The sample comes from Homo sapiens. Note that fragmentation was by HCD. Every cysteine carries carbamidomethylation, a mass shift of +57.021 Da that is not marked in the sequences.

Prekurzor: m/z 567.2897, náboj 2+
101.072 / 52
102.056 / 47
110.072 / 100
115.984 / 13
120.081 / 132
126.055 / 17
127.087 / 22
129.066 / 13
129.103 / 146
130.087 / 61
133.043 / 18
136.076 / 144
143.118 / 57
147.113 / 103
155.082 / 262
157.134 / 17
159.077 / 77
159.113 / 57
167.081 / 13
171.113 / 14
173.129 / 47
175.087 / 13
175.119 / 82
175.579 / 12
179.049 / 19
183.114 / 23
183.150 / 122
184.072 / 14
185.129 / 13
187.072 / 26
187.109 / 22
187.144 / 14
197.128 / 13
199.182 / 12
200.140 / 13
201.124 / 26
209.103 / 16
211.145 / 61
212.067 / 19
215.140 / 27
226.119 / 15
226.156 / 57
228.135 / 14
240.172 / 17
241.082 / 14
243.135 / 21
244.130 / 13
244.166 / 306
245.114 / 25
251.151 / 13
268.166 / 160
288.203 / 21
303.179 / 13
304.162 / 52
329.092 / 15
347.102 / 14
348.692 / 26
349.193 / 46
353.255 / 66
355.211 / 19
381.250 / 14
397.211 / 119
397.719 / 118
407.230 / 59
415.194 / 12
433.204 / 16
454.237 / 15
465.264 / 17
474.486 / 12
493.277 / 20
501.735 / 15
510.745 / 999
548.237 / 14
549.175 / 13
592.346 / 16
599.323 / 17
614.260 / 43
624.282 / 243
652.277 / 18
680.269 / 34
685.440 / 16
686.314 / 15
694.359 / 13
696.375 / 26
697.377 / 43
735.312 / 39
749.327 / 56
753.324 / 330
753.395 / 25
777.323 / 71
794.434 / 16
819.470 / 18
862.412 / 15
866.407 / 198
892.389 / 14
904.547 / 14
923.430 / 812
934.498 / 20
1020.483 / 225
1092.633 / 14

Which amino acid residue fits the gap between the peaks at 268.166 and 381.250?
The gap equals 113.084 and corresponds to leucine or isoleucine (L/I), which has a residue mass of 113.084.

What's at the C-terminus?
Lysine (K).

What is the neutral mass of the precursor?
1132.565 Da = 2 × (m/z − 1.00728).

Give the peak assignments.
147.113 → y1 +K
244.166 → y2 +P
407.230 → y3 +Y
624.282 → y5 +GC
753.324 → y6 +E
866.407 → y7 +L
923.430 → y8 +G
1020.483 → y9 +P
510.745 → y9 2+
211.145 → b2 +LP
268.166 → b3 +G
381.250 → b4 +L
129.103 → y1-H2O
130.087 → y1-NH3
226.156 → y2-H2O
735.312 → y6-H2O
501.735 → y9-H2O 2+
183.150 → a2
240.172 → a3
353.255 → a4
127.087 → internal PG-CO
143.118 → internal GL-CO
155.082 → internal PG
159.077 → internal EG-CO
171.113 → internal GL
187.072 → internal EG
215.140 → internal LE-CO
243.135 → internal LE
329.092 → internal EGC-H2O
347.102 → internal EGC
397.211 → internal PGLE
614.260 → internal PGLEGC
102.056 → imm. E
133.043 → imm. C(cam)
136.076 → imm. Y

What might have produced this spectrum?
1. LPGLEGCYPK | 0.99